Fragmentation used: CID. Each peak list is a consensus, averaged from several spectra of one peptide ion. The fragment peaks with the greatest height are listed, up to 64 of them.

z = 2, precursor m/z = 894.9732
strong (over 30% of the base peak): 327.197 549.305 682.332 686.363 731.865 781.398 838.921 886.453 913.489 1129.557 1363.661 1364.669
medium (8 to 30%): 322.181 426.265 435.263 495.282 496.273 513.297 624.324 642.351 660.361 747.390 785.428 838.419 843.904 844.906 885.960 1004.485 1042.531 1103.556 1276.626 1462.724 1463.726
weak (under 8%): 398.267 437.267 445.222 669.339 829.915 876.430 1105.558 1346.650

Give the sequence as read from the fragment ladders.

The uncharged mass of the precursor at m/z 894.9732 (2+) is 1787.932 Da.

y series, reading in from the C-terminus, initial value water plus a proton (19.018):
y2 322.181: +303.163 = a gap, perhaps F + R
y3 435.263: +113.082 = L/I
y4 549.305: +114.042 = N
y5 686.363: +137.058 = H
y6 785.428: +99.065 = V
y7 913.489: +128.061 = Q
y8 1042.531: +129.042 = E
y9 1129.557: +87.026 = S
y10 1276.626: +147.069 = F
y11 1363.661: +87.035 = S
y12 1462.724: +99.063 = V
Delta (MH+ - last y): 326.22 = a gap, left open

Stepping through the b ions from the N-terminus, beginning from a proton (1.007):
b(n) 327.197: +326.190 = a gap, left open
b(n) 426.265: +99.068 = V
b(n) 513.297: +87.032 = S
b(n) 660.361: +147.064 = F
b(n) 747.390: +87.029 = S
b(n) 876.430: +129.040 = E
b(n) 1004.485: +128.055 = Q
b(n) 1103.556: +99.071 = V

Reading, N- to C-terminus: <gap 326.190>VSFSEQVHNL<gap 303.163> (unresolved stretches are given as masses). Each L may be isoleucine.

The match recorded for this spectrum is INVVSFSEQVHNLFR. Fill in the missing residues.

- INV: calculated 326.195, observed 326.190
- FR: calculated 303.170, observed 303.163
Peptide mass: 1787.932 Da (calculated).

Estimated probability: 0.99
Fragment annotation:
ion	m/z
y2	322.181
y3	435.263
y4	549.305
y5	686.363
y6	785.428
y7	913.489
y8	1042.531
y9	1129.557
y10	1276.626
y11	1363.661
y11^2+	682.332
y12	1462.724
y12^2+	731.865
y13^2+	781.398
y14^2+	838.419
b3	327.197
b4	426.265
b5	513.297
b6	660.361
b7	747.390
b8	876.430
b9	1004.485
b10	1103.556
y5-NH3	669.339
y14-NH3^2+	829.915
b5-H2O	495.282
b5-NH3	496.273
b6-H2O	642.351
a4	398.267
parent-H2O^2+	885.960
parent-NH3^2+	886.453
y14^2+ iso1	838.921
y11 iso1	1364.669
y12 iso1	1463.726